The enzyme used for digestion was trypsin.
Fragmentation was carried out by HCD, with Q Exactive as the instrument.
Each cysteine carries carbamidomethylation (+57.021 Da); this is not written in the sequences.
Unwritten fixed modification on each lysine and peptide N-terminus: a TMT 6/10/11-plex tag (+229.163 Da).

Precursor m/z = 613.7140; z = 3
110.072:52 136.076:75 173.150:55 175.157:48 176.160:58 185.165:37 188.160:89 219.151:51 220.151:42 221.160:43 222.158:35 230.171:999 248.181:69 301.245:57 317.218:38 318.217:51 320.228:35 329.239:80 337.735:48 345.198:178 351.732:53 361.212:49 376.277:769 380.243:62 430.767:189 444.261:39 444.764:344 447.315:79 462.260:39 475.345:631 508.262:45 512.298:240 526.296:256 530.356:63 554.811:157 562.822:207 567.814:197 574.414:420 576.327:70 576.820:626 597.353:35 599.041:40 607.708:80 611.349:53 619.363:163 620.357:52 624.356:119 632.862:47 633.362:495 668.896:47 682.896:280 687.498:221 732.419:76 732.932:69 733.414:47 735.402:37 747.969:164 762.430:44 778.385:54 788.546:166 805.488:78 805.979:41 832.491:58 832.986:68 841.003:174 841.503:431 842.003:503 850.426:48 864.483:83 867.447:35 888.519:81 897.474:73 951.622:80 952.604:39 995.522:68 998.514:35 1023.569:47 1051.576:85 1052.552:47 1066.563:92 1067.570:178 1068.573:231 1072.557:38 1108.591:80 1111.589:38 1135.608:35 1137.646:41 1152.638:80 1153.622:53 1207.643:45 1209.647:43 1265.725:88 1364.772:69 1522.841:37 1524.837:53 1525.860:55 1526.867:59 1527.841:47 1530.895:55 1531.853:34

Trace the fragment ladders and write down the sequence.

A precursor at m/z 613.7140 with charge 3+ means a neutral mass of 1838.120 Da.

y ions read from the C-terminal end; the starting point is water plus a proton (19.018):
y1 376.277: +357.259 = K(+229.16)
y2 475.345: +99.068 = V
y3 574.414: +99.069 = V
y4 687.498: +113.084 = L/I
y5 788.546: +101.048 = T
What is left from the last y ion to MH+: 1050.58 = residues not identified by this step

b ions in order from the N-terminus, measured from a proton (1.007):
b1 345.198: +344.191 = D with the terminal +229.16
b? 888.519: +543.321 = tentatively K(+229.16) + W, order unknown
b? 1051.576: +163.057 = Y
b? 1152.638: +101.062 = T
b? 1265.725: +113.087 = L/I
Step from the last b ion to MH+ less water: 555.39 = residues not identified by this step

That gives D(543.321 Da)YTLVVK; these steps do not settle the rest. Any L could be I.

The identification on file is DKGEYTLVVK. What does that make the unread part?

Gap 543.321 -> K[TMT6plex]GE (543.322)
The peptide's calculated mass is 1838.112 Da.

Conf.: 99%
Annotated peaks: 376.277: y1; 475.345: y2; 574.414: y3; 687.498: y4; 788.546: y5; 747.969: y9^2+; 345.198: b1; 351.732: b2^2+; 380.243: b3^2+; 888.519: b4; 444.764: b4^2+; 1051.576: b5; 526.296: b5^2+; 1152.638: b6; 576.820: b6^2+; 1265.725: b7; 633.362: b7^2+; 682.896: b8^2+; 1135.608: b6-17; 567.814: b6-18^2+; 624.356: b7-18^2+; 607.708: p-18^3+; 136.076: imm. Y; 230.171: whole tag